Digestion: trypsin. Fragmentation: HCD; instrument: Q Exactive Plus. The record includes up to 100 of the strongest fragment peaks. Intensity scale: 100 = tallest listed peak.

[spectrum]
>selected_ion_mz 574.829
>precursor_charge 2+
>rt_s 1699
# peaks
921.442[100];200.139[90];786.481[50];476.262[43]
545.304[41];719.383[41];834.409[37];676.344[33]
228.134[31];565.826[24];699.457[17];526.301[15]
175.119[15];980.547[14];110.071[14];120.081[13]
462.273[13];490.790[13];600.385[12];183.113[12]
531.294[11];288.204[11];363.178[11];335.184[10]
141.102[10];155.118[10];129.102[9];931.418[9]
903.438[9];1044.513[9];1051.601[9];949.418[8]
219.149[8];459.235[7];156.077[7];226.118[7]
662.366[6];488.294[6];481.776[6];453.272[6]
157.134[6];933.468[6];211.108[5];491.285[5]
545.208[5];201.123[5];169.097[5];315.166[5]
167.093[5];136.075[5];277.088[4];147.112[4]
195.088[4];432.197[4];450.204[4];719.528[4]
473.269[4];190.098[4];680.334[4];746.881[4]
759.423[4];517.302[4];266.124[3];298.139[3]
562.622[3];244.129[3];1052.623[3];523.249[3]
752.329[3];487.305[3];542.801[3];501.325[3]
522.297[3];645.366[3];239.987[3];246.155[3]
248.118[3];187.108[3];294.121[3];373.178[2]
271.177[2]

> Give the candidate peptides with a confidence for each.
  PAGHSVIQLAR - 99%

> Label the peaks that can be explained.
immonium H: 110.07
a2: 141.10
b2: 169.10
y1: 175.12
b3: 226.12
y2: 246.16
int. AGH: 266.12
a4: 335.18
b4: 363.18
b5-H2O: 432.20
b5: 450.20
y8-H2O 2+: 453.27
y8 2+: 462.27
y9-H2O 2+: 481.78
y4: 487.31
y9 2+: 490.79
y10-H2O 2+: 517.30
y10 2+: 526.30
parent-H2O 2+: 565.83
y5: 600.39
b7: 662.37
y6: 699.46
y7: 786.48
y9: 980.55
y10: 1051.60